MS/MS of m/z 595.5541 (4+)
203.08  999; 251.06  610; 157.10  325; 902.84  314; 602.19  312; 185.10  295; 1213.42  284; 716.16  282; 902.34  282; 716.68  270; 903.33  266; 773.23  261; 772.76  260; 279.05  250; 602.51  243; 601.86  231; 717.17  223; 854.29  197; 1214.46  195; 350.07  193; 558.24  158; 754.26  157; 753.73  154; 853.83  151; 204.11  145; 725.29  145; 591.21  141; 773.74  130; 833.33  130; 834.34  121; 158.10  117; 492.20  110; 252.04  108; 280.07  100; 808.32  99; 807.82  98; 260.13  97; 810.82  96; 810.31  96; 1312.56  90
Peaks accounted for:
a2	251.06
y2	260.13
b2	279.05
b3	350.07
y5	558.24
parent-H2O++++	591.21
y17+++	602.19
y13++	725.29
y14++	754.26
y15++	810.82
y7	833.33
y16++ or b16++	853.83
y17++	902.84
y11	1213.42
y11 isotope	1214.46
y12	1312.56
Suggested sequence: FMAILPSLGHVGEGHC[Carbamidomethyl]DGQILK
How sure: 0.99
Runners-up: none in contention
PTMs: carbamidomethylation on C16; Elemental formula: C105H167N29O30S2; Calculated mass: 2378.1875 Da; Error: -0.1 ppm; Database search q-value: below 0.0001

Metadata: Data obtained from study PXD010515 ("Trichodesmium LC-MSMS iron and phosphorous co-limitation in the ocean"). Organism: Trichodesmium erythraeum IMS101. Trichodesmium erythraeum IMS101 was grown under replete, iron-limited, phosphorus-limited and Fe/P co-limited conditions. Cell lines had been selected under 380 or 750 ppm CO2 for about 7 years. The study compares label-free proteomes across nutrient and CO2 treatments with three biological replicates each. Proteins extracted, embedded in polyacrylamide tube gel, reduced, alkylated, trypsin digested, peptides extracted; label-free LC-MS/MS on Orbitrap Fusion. Conditions of this sample: strain: IMS101. The protein sample was treated with trypsin for digestion. MS used: Orbitrap Fusion. Expect fragment mass errors of up to 0.5 m/z.